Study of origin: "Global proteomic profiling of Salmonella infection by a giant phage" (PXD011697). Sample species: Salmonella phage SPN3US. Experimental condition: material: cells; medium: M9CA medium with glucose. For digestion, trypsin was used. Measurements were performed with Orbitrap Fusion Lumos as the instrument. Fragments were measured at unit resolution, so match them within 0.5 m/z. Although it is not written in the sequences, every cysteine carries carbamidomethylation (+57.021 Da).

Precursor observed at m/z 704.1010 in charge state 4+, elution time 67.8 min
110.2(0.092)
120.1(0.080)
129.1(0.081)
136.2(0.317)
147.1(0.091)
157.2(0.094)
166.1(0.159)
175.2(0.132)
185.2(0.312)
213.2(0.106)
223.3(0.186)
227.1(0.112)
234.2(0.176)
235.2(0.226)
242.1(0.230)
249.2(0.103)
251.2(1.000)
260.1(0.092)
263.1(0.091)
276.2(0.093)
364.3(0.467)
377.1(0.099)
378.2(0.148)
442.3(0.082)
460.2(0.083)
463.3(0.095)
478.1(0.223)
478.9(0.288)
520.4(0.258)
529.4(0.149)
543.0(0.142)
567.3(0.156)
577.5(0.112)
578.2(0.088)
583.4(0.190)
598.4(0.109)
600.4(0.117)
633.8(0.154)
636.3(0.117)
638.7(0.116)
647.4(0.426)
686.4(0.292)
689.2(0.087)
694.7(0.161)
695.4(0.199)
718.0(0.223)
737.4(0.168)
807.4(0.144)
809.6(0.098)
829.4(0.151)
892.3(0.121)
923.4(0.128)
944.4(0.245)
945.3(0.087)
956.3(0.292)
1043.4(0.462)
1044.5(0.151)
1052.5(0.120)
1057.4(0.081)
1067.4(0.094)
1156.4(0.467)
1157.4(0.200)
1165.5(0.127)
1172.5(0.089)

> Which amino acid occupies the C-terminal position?
Lysine, i.e. K.

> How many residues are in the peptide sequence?
25 residues.

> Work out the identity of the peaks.
- y1, 147.1
- y2, 276.2
- y5, 689.2
- y8, 956.3
- y9, 1057.4
- y9(2+), 529.4
- y10, 1172.5
- y11(2+), 636.3
- y12(2+), 718.0
- b2, 213.2
- b5, 520.4
- b8, 807.4
- b10, 1067.4
- b11(2+), 598.4
- b12(2+), 633.8
- y1-H2O, 129.1
- a2, 185.2
- a3, 242.1
- y8(2+) or y12(3+), 478.9
- imm. H, 110.2
- imm. Y, 136.2

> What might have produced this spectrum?
IVGIHTEGPYQAIYVDTPGLHM[Oxidation]EEK, high, 99%

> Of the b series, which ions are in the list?
b2, b5, b8, b10, b11 and b12.

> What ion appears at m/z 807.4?
m/z 807.4 corresponds to b8, i.e. the first 8 residues (IVGIHTEG), charge 1+.

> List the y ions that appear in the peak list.
y1, y2, y5, y8, y9, y10, y11 and y12.

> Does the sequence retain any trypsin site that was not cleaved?
Zero.